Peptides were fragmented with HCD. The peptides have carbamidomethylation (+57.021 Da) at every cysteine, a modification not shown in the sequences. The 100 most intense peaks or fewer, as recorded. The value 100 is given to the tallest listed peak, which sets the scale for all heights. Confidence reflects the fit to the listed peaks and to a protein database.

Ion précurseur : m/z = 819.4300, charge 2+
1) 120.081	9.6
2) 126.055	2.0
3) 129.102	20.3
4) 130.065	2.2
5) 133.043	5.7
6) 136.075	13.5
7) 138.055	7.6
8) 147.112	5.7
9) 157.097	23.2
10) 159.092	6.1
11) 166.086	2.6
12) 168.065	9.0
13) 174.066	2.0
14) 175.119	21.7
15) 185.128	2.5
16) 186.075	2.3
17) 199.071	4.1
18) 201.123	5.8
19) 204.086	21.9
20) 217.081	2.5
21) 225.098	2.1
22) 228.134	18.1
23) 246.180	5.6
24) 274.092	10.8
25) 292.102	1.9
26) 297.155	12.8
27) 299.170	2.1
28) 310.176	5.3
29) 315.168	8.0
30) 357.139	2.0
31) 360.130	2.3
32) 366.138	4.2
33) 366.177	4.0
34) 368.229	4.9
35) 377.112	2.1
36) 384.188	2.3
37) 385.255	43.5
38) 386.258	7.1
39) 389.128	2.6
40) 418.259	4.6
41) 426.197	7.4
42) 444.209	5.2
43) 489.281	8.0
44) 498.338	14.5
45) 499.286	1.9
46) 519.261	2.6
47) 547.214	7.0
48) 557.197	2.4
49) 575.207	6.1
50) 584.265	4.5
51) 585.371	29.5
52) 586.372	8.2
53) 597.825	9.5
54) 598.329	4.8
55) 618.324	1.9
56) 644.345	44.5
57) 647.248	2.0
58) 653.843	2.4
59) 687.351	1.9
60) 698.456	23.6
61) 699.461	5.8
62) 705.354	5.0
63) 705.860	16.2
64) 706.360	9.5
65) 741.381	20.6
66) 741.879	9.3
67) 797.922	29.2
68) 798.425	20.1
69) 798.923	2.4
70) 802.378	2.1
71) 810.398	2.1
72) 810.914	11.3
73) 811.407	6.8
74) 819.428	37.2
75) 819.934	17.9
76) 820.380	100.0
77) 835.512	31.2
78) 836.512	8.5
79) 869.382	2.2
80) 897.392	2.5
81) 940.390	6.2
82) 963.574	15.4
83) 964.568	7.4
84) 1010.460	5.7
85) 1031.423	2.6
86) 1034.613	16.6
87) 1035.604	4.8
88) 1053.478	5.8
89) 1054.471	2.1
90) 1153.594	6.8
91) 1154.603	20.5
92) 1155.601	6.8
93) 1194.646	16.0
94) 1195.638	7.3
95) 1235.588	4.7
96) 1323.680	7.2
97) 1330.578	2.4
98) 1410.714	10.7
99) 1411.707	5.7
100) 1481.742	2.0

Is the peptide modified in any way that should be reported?
Yes - carbamylation on the N-terminus.

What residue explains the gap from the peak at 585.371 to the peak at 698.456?
The observed gap, 113.085, agrees with the residue mass of leucine or isoleucine (L/I), 113.084.

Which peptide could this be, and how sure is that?
(+43.01)-LASECAQHLSLPLR
Est. probability: 0.90

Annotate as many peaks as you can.
m/z 385.26: y3
m/z 819.43: precursor++
m/z 835.51: y7
m/z 585.37: y5
m/z 698.46: y6
m/z 157.10: b1
m/z 175.12: y1
m/z 741.38: y13++
m/z 129.10: a1
m/z 228.13: b2
m/z 819.93: precursor++ isotope
m/z 1034.61: y9
m/z 705.86: y12++
m/z 1194.65: y10
m/z 963.57: y8
m/z 498.34: y4
m/z 297.16: b3-H2O
m/z 810.91: precursor-NH3++
m/z 1410.71: y12
m/z 706.36: y12++ isotope
m/z 597.83: y10++
m/z 741.88: y13++ isotope
m/z 836.51: y7 isotope
m/z 586.37: y5 isotope
m/z 315.17: b3
m/z 426.20: b4-H2O
m/z 1323.68: y11
m/z 386.26: y3 isotope
m/z 940.39: b8
m/z 699.46: y6 isotope
m/z 1053.48: b9
m/z 201.12: internal LS
m/z 1411.71: y12 isotope
m/z 133.04: Imm-C(cam)
m/z 444.21: b4
m/z 368.23: y3-NH3
m/z 598.33: y10++ isotope
m/z 1235.59: b11-H2O
m/z 418.26: y7++
m/z 199.07: internal SE-H2O
m/z 217.08: internal SE
m/z 360.13: internal CAQ
m/z 377.11: internal SEC
m/z 1481.74: y13

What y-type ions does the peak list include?
y1, y3, y4, y5, y6, y7, y8, y9, y10, y11, y12 and y13.

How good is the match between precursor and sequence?
The deviation from the calculated m/z of 819.4250 is +6.1 ppm.

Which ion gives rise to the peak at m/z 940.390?
That peak, m/z 940.390, is b8: the first 8 residues (LASECAQH), charge 1+.